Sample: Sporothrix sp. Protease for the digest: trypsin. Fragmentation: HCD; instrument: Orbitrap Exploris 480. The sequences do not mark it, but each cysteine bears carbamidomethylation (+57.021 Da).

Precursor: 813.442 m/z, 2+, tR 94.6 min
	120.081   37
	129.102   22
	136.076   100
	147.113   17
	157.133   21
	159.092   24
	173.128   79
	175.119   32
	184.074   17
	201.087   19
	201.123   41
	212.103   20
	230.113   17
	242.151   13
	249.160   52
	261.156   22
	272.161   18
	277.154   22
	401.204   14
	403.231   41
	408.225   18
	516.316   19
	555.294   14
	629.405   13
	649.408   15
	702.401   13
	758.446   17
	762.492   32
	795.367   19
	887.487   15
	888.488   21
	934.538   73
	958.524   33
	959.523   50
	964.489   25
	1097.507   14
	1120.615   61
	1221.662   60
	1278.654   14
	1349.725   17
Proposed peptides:
1) YLQTWGDLFTILR	99%
Elemental formula: C78H116N18O20
Calculated mass: 1624.8613 Da
Matched intensity: 49%
Bonds covered: 7 of 12
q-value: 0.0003
Protein: Sterol 24-C-methyltransferase (ERG6, A0ABP0D419)
Protein positions: 306-318
Fragment matches:
ion	m/z
Imm-F	120.081
Imm-Y	136.076
Imm-W	159.092
y1+	175.119
internal QT-H2O	212.103
internal QT	230.113
internal LQ	242.151
a2+	249.160
b2+	277.154
y5+	649.408
y6+	762.492
y8+	934.538
y9+	1120.615
y10+	1221.662
y11+	1349.725